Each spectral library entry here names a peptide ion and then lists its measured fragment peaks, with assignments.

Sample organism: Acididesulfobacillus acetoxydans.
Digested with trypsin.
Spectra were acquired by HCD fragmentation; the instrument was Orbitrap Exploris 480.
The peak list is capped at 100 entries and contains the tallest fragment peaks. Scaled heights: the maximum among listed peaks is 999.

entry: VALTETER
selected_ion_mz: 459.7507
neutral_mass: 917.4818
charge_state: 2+
masses: [102.0554, 110.0719, 112.0879, 116.0716, 120.0813, 129.1030, 136.0763, 143.1190, 147.1140, 155.0826, 157.1350, 158.0933, 166.0618, 167.0940, 171.1135, 173.1297, 175.1199, 187.1454, 189.0880, 195.0891, 197.1294, 199.1081, 201.0883, 201.1247, 207.1142, 215.1407, 227.1034, 229.1235, 232.1423, 233.6440, 239.1158, 269.1624, 286.1877, 303.2153, 324.6797, 326.1743, 354.8589, 366.1664, 369.2059, 375.1721, 383.1698, 386.2055, 389.1690, 395.1431, 397.2121, 405.2123, 418.7357, 442.2297, 449.2552, 450.1850, 450.6814, 451.1737, 451.2453, 451.7406, 454.2098, 466.2802, 474.2516, 483.2564, 488.2199, 502.2173, 518.2393, 526.2545, 531.7877, 534.2515, 537.3178, 537.7553, 546.2372, 551.7521, 555.2608, 563.3286, 565.8234, 569.3131, 583.2482, 587.2695, 597.8258, 605.2928, 612.2770, 614.3529, 635.3026, 640.2699, 646.3597, 646.8480, 648.3488, 651.7979, 666.3635, 691.3268, 704.3632, 714.3749, 733.3482, 737.3954, 745.3631, 748.3887, 749.3469, 763.3911, 775.4180, 777.3314, 805.4083, 819.4257, 836.4677, 839.4152]
heights: [316, 749, 62, 64, 150, 524, 643, 368, 64, 57, 89, 55, 60, 104, 417, 83, 839, 108, 60, 79, 65, 190, 61, 130, 74, 90, 333, 54, 70, 139, 154, 212, 59, 389, 57, 181, 348, 64, 107, 563, 57, 116, 249, 108, 104, 94, 94, 58, 60, 94, 99, 54, 57, 52, 56, 508, 94, 91, 310, 999, 62, 79, 210, 264, 420, 335, 114, 545, 92, 103, 124, 72, 86, 469, 154, 165, 97, 76, 599, 536, 161, 62, 89, 177, 273, 66, 261, 111, 99, 393, 135, 561, 312, 54, 71, 814, 139, 381, 246, 58]
ion: ["imm(E)", null, "imm(R-NH3)", null, null, null, null, "a2", null, null, null, "y1-NH3", null, null, "b2", null, "y1", null, null, null, null, null, null, null, null, null, null, null, null, null, null, null, null, null, null, null, null, null, null, null, null, null, null, null, null, "y3", null, null, null, null, null, null, null, null, null, null, null, null, null, null, null, null, null, "y4", null, null, null, null, null, null, null, null, null, null, null, null, null, null, "y5", null, null, null, null, null, null, null, null, null, null, null, null, "y6", null, null, null, null, null, "y7", null, null]
How sure: secure

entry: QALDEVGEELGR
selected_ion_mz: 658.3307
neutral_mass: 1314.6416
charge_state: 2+
masses: [101.0715, 110.0720, 129.1030, 136.0765, 147.1141, 154.0993, 155.0829, 172.1093, 173.1296, 175.1200, 182.0935, 183.0782, 183.1151, 186.1253, 200.1038, 201.1258, 215.1404, 217.0818, 223.1567, 229.1199, 231.1252, 232.1411, 235.1451, 242.1895, 243.1355, 245.0776, 251.1530, 295.1791, 296.1612, 305.1729, 313.1871, 323.1849, 345.2264, 358.1644, 365.1837, 380.1982, 404.2639, 410.2058, 411.1889, 412.1974, 436.2706, 440.7331, 446.7532, 455.2645, 474.2680, 476.7511, 479.2620, 503.3332, 527.2893, 539.2527, 540.2337, 547.3260, 562.2985, 565.3112, 591.3192, 596.6632, 596.9970, 597.3319, 603.3123, 617.3442, 641.3409, 642.3245, 646.3680, 649.3261, 652.3637, 652.6982, 655.3618, 656.3522, 660.3348, 664.3854, 666.3979, 695.3340, 704.8976, 759.4033, 766.3828, 769.4186, 781.4243, 825.9634, 852.4388, 860.4146, 870.4430, 879.4568, 880.4580, 888.4473, 894.4906, 894.9965, 909.5243, 924.4792, 925.4700, 951.4960, 985.5010, 1003.4751, 1022.6017, 1053.5659, 1064.5818, 1116.5629, 1187.5996, 1208.6840, 1218.5793, 1309.7130]
heights: [97, 200, 785, 80, 56, 66, 83, 192, 50, 214, 146, 47, 36, 101, 250, 67, 39, 37, 104, 87, 159, 87, 39, 46, 61, 218, 84, 47, 108, 110, 133, 58, 109, 92, 57, 40, 68, 147, 215, 59, 80, 35, 34, 120, 136, 35, 47, 82, 58, 67, 123, 124, 34, 39, 37, 380, 557, 162, 87, 46, 63, 55, 43, 779, 41, 61, 63, 36, 999, 43, 202, 42, 55, 469, 59, 230, 512, 232, 40, 34, 57, 37, 64, 278, 87, 108, 222, 44, 90, 95, 41, 530, 58, 57, 81, 421, 85, 41, 44, 37]
ion: ["a1", null, null, null, null, null, null, "a2", null, "y1", "b2-H2O", "b2-NH3", null, null, "b2", "internal LD-CO", "internal EL-CO", "internal DE-CO", null, "internal LD", null, "y2", null, null, "internal EL", "internal DE", null, "b3-H2O", "b3-NH3", null, "b3", null, "y3", "internal LDE", null, null, null, "b4-H2O", "b4-NH3", null, null, null, null, null, "y4", null, null, null, null, "b5-H2O", "b5-NH3", null, null, null, null, null, null, null, "y5", null, null, "y6-H2O", null, "parent-H2O²⁺", null, null, null, null, "y6", null, null, "b7-H2O", null, "y7", null, null, null, null, null, null, "y8-H2O", null, null, "y8", null, null, null, null, null, null, null, "y9", null, null, null, "y10", "y11", null, null, null]
How sure: secure

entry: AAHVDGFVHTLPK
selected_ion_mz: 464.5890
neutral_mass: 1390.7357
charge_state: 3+
masses: [110.0720, 115.0875, 116.0719, 120.0817, 129.1029, 130.0873, 132.1023, 136.0766, 147.1138, 155.1173, 157.0975, 157.1342, 173.0939, 175.1060, 183.1143, 185.0924, 199.1090, 200.1406, 203.1038, 209.1041, 209.1424, 235.1481, 237.1361, 239.1161, 244.1669, 245.1887, 256.1316, 262.1339, 265.1201, 270.1841, 271.1854, 280.1428, 295.2145, 298.1834, 308.1197, 313.2255, 349.2103, 354.7144, 357.2522, 368.7117, 379.2076, 399.7316, 411.2324, 414.7516, 417.2318, 417.5643, 420.7509, 428.7567, 429.2612, 434.2582, 438.2141, 438.7179, 451.2693, 452.2735, 455.8004, 456.2868, 456.7774, 458.2965, 467.7314, 487.2627, 487.3422, 494.2417, 494.7554, 496.2451, 496.7528, 509.2504, 518.2583, 532.2820, 551.2618, 556.2527, 565.7889, 566.2982, 584.3196, 595.3602, 596.3588, 614.3329, 615.3370, 627.3361, 636.3495, 655.3234, 656.4150, 666.3195, 667.3568, 670.3358, 679.3778, 685.3646, 697.4053, 698.3356, 701.4694, 727.4492, 728.4244, 729.4236, 760.4671, 765.3967, 770.4559, 797.3992, 798.4507, 828.4978, 829.4909, 838.4866]
heights: [334, 46, 23, 62, 847, 190, 114, 121, 103, 20, 92, 22, 22, 241, 55, 99, 21, 159, 192, 22, 22, 27, 42, 38, 140, 22, 52, 25, 24, 34, 38, 92, 27, 40, 21, 60, 20, 33, 23, 41, 25, 22, 35, 21, 88, 94, 26, 24, 73, 195, 22, 24, 41, 56, 114, 140, 21, 53, 58, 24, 35, 31, 25, 28, 23, 63, 81, 22, 29, 35, 22, 27, 30, 68, 78, 117, 292, 24, 44, 38, 236, 26, 29, 47, 22, 109, 32, 73, 95, 999, 514, 598, 27, 25, 39, 40, 104, 140, 26, 26]
ion: ["imm(H)", "a2", null, "imm(F)", "y1-H2O", "y1-NH3", null, null, "y1", null, null, null, null, null, null, null, null, null, null, null, null, null, null, null, "y2", null, null, "b3-H2O", null, null, null, "b3", null, "y5²⁺", null, null, null, null, "y3", null, "b4", null, null, null, "y11³⁺", "y11³⁺ isotope", null, null, null, null, null, null, null, null, null, null, null, "y4", "b9²⁺", null, null, "b5", null, null, null, "b10-H2O²⁺", "b10²⁺", null, "b6", null, "b11-H2O²⁺", null, null, "y5", null, null, null, null, null, null, null, null, null, "a7", null, null, null, "b7", null, null, null, null, null, null, null, "b8", null, null, null, null]
How sure: secure

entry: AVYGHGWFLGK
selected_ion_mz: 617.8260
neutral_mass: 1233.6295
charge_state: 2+
masses: [102.0556, 104.0532, 110.0721, 120.0813, 129.1030, 130.0871, 136.0764, 141.0669, 143.1186, 147.1136, 159.0773, 159.0932, 169.0613, 171.1137, 172.0731, 175.1209, 183.1507, 186.1253, 187.0726, 201.1250, 204.1354, 230.0785, 238.0852, 244.0915, 278.1549, 283.1053, 287.1017, 301.1276, 317.2200, 352.1262, 358.1541, 370.1373, 375.1382, 377.1331, 380.1245, 381.1063, 389.1864, 398.1327, 399.2264, 407.1973, 416.1407, 422.7284, 430.1741, 433.7185, 448.1874, 451.2424, 464.2878, 466.1942, 483.2230, 484.2043, 500.2643, 501.2386, 504.2071, 504.2997, 511.2160, 521.2419, 524.2675, 528.2544, 532.7720, 582.3070, 585.2695, 600.2714, 600.7596, 601.2525, 608.8273, 634.2695, 637.3699, 650.3710, 651.2911, 658.2820, 680.2780, 689.3127, 690.2935, 697.2990, 698.3488, 707.3145, 708.3851, 743.3702, 748.3205, 771.3614, 797.4454, 820.4052, 844.4493, 860.4713, 861.4129, 890.4394, 901.4709, 918.4291, 923.3614, 935.4364, 940.3929, 989.5244, 1007.5777, 1031.5109, 1046.5187, 1049.4940, 1064.5382, 1088.5383, 1089.5093, 1106.5054]
heights: [115, 57, 93, 57, 274, 130, 317, 35, 414, 301, 32, 99, 119, 199, 40, 40, 42, 75, 43, 62, 289, 68, 32, 62, 238, 340, 34, 47, 103, 110, 45, 67, 40, 52, 32, 120, 104, 611, 179, 114, 55, 216, 115, 49, 72, 135, 86, 70, 77, 54, 60, 42, 67, 61, 75, 566, 34, 64, 375, 58, 68, 43, 62, 60, 42, 46, 36, 44, 33, 33, 34, 35, 80, 71, 58, 999, 61, 38, 70, 84, 126, 343, 123, 48, 70, 36, 251, 186, 39, 251, 39, 33, 50, 70, 34, 104, 267, 39, 36, 88]
ion: [null, null, "imm(H)", "imm(F)", "y1-H2O", "y1-NH3", "imm(Y)", null, "a2", "y1", null, "imm(W)", null, "b2", null, null, null, "y2-H2O", null, null, "y2", null, null, null, null, null, null, null, "y3", null, "internal YGH", null, null, null, null, null, null, null, null, null, null, "y7²⁺", null, null, null, "y8²⁺", "y4", null, null, null, "a5", null, null, null, null, null, null, "b5", "y9²⁺", "y10²⁺", null, null, null, null, null, null, null, "y5", null, null, null, null, null, null, null, null, null, "a7", null, "b7", null, null, "y7", null, null, "a8", "y8", "b8", null, null, null, null, null, "b9", null, null, "y9", "b10", null, null]
How sure: secure